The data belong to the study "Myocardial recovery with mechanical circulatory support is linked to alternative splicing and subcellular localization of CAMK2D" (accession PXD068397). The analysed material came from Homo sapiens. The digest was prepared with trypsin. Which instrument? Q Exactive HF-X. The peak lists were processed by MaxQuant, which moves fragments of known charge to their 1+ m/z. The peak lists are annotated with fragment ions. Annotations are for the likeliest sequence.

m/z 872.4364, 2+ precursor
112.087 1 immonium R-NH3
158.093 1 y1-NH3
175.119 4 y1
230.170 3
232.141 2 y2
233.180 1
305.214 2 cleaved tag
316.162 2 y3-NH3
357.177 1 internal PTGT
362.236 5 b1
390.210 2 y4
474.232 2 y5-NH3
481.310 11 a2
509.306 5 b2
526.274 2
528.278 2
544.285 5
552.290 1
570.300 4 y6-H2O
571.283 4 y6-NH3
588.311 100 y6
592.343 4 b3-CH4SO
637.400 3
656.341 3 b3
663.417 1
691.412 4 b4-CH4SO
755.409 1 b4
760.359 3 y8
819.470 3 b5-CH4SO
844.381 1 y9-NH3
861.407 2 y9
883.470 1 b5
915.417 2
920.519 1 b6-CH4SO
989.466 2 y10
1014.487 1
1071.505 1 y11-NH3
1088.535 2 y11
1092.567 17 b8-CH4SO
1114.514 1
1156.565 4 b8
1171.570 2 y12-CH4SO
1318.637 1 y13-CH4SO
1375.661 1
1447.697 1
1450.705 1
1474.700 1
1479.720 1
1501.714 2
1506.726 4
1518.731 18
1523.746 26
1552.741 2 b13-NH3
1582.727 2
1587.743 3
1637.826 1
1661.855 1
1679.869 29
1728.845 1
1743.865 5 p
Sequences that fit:
* (+304.21)-GFM(+15.99)VQTGDPTGTGR - 99%
Modifications: a TMTpro tag on the N-terminus and oxidation on M3
Calculated mass: 1742.8582 Da
Precursor error: +0.0 ppm
Intensity explained: 64%
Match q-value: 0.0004
Order not shown by the fragments: G7-D8, P9-T10, G11-T12